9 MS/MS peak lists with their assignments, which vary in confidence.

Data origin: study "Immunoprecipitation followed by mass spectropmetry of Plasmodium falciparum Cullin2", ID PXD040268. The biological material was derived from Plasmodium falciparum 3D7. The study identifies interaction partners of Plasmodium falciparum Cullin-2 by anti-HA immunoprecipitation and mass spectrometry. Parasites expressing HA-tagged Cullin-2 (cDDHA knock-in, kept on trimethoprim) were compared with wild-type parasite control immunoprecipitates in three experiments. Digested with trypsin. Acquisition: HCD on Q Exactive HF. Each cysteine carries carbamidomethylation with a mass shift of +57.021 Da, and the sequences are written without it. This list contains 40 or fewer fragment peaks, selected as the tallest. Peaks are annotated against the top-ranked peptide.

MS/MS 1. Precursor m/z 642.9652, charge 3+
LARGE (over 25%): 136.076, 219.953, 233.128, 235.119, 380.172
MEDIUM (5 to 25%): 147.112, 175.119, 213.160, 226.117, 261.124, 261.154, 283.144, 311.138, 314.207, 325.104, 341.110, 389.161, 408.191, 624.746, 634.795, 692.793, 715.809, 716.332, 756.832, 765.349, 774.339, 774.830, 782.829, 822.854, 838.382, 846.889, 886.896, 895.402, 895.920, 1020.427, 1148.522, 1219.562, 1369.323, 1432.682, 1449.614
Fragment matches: y1 +K at 147.112; y2 +N at 261.154; y9 at 1148.522; y10 +A at 1219.562; y12^2 +FY at 765.349; y13^2 +Y at 846.889; y14^2 +P at 895.402; b2 +HP at 235.119; y12-NH3^2 at 756.832; y14-NH3^2 at 886.896; b3-H2O at 380.172; internal-PYF at 408.191; imm Y at 136.076
Suggested sequence: HPYFYAPELLYYANK + a calcium ion in place of two protons (+37.947 Da) (site open), good, 90%

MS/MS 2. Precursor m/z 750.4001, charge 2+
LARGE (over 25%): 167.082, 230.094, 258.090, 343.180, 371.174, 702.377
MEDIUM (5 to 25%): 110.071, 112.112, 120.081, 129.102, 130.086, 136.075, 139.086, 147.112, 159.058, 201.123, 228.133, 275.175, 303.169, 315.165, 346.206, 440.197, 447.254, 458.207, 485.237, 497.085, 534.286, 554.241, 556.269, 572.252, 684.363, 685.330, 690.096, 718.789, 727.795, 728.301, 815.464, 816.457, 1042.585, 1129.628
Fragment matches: y1 +K at 147.112; y4 +GAA at 346.206; y5 +T at 447.254; y6 +S at 534.286; y7^2 +A at 303.169; y8 +P at 702.377; y9 +I at 815.464; y11 +NI at 1042.585; y12 +S at 1129.628; b2 +(+26.02)-CA at 258.090; b3 +L at 371.174; b4 +S at 458.207; b5 +N at 572.252; b6 +I at 685.330; y1-H2O at 129.102; y1-NH3 at 130.086; y2-NH3 at 201.123; y8-H2O at 684.363; b4-H2O at 440.197; b5-H2O at 554.241; a1 at 159.058; a2 at 230.094; a3 at 343.180; internal-NI at 228.133; internal-LSN at 315.165; internal-PASTGA at 485.237
Suggested sequence: (+26.02)-CALSNIIPASTGAAK, good, 90%
Precursor error: +2.9 ppm

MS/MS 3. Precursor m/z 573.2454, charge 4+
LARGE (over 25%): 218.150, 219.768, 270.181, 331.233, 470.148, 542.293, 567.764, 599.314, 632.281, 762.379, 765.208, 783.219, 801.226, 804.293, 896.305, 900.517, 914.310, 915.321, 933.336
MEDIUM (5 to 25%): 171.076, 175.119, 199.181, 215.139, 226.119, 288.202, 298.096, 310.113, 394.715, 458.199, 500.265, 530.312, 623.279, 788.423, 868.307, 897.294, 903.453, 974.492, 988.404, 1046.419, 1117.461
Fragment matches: y2 +AK at 218.150; y3 +L at 331.233; y7 at 788.423; y7^2 at 394.715; y8 +D at 903.453; y9 +A at 974.492; y10^2 +C at 567.764; y11^2 +E at 632.281; b6 at 801.226; b7 +L at 914.310; y5-NH3 at 500.265; y11-H2O^2 at 623.279; b6-H2O at 783.219; b7-H2O at 896.305; internal-HGD at 310.113; internal-ADDR at 458.199; internal-CHGD at 470.148
Suggested sequence: (+42.01)-ECCHGDLLECADDRADLAK, fair, 75%

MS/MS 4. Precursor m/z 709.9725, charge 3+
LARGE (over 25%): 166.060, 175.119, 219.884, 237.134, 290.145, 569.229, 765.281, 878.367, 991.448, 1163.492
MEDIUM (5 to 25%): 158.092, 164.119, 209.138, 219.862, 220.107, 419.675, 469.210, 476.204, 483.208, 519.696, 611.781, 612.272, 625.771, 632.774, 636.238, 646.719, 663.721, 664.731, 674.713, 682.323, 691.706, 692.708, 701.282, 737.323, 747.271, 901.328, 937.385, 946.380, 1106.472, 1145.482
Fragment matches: y1 +R at 175.119; y2 +D at 290.145; y4 +AD at 476.204; y5 +C at 636.238; y6 +E at 765.281; y7 +L at 878.367; y8 +L at 991.448; y9 +D at 1106.472; y10 +G at 1163.492; y15^2 at 946.380; b2 +VH at 237.134; b7^2 at 483.208; b9^2 +GD at 569.229; b10^2 +L at 625.771; b11^2 +L at 682.323; y1-NH3 at 158.092; y6-H2O at 747.271; y10-H2O at 1145.482; y15-H2O^2 at 937.385; a2 at 209.138
Suggested sequence: VHK(+14.02)ECCHGDLLECADDR, tentative, 60%; else VHKE(+14.02)CCHGDLLECADDR, speculative, 25%

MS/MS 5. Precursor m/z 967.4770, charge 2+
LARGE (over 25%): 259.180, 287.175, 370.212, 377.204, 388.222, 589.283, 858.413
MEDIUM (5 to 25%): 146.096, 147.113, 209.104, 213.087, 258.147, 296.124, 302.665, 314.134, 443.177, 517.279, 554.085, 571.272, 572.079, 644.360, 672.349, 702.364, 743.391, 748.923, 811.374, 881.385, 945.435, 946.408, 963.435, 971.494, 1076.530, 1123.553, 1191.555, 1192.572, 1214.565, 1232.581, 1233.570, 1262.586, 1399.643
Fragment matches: y1 +K at 147.113; y3 +TE at 377.204; y5 +PD at 589.283; y6 +L at 702.364; y8 +CT at 963.435; y9 +I at 1076.530; y10 +D at 1191.555; y11 +A at 1262.586; y12 +H at 1399.643; b2 +(+26.02)-LF at 287.175; b3 +T at 388.222; b5 +FH at 672.349; b6 +A at 743.391; b7 +D at 858.413; b8 +I at 971.494; b10 +CT at 1232.581; y2-H2O at 258.147; y5-H2O at 571.272; y8-H2O at 945.435; y8-NH3 at 946.408; b3-H2O at 370.212; b4-H2O at 517.279; b10-H2O at 1214.565; a2 at 259.180; internal-HA at 209.104; internal-PD at 213.087; internal-PDT-H2O at 296.124; internal-PDT at 314.134; internal-PDTE at 443.177
Suggested sequence: (+26.02)-LFTFHADICTLPDTEK, good, 90%
Precursor error: +5.3 ppm

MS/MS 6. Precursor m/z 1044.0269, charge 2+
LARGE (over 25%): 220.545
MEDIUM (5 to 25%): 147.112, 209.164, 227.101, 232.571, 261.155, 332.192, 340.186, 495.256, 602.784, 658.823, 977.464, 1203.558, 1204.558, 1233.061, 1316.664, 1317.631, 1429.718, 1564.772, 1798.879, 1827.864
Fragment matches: y1 +K at 147.112; y2 +N at 261.155; y3 +A at 332.192; y4 +Y at 495.256; b7 at 977.464; b9 +PE at 1203.558; b10^2 +L at 658.823; b11 +L at 1429.718; internal-PEL at 340.186; b9 isotope at 1204.558
Suggested sequence: (+42.01)-RHPYFYAPELLYYANK, tentative, 60%

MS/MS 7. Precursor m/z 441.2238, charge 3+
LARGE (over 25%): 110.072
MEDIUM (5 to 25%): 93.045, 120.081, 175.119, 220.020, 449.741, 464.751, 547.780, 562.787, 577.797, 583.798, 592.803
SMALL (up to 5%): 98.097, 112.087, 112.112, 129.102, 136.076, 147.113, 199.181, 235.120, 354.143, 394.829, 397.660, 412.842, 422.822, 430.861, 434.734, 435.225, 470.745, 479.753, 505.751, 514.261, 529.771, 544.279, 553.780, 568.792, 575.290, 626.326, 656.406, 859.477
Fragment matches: none made
Suggested sequence: unassigned

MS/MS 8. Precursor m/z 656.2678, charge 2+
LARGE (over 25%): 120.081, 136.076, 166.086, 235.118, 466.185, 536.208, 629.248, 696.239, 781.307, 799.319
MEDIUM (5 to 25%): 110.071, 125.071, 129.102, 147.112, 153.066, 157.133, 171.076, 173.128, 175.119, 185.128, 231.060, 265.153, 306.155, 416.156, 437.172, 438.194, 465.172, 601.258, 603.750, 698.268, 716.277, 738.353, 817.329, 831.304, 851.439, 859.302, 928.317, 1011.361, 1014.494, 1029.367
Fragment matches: y1 +F at 166.086; y2 +V at 265.153; b2 +DD at 231.060; b4 +PH at 465.172; b5 +A at 536.208; b6 +C at 696.239; b7 +Y at 859.302; b8-H2O at 928.317; b9-H2O at 1029.367; a7 at 831.304; internal-PH at 235.118; internal-PHA at 306.155; internal-PHAC at 466.185; internal-PHACY at 629.248; internal-PHACYS at 716.277; imm H at 110.071; imm F at 120.081; imm Y at 136.076
Suggested sequence: DDPHACYSTVF, firm, 99%
Chemical formula: C57H78N14O20S
Precursor error: -2.1 ppm

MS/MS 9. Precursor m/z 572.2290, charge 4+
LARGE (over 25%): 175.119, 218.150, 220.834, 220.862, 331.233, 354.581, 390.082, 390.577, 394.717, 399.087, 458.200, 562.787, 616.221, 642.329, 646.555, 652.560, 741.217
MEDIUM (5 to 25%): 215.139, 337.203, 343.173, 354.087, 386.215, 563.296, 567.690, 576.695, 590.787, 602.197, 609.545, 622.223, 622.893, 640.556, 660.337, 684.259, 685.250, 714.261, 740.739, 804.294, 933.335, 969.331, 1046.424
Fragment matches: y2 +AK at 218.150; y3 +L at 331.233; y6^2 +RAD at 337.203; y7^2 +D at 394.717; b6^2 at 399.087; b9^2 +LLE at 576.695; b16^3 at 652.560; b6-H2O^2 at 390.082; b9-H2O^2 at 567.690; b12-H2O^2 at 740.739; b16-H2O^2 at 969.331; internal-DRA at 343.173; internal-ADDR at 458.200
Suggested sequence: ECCHGDLLECADDRADLAK + a calcium ion in place of two protons (+37.947 Da) (site open), tentative, 40%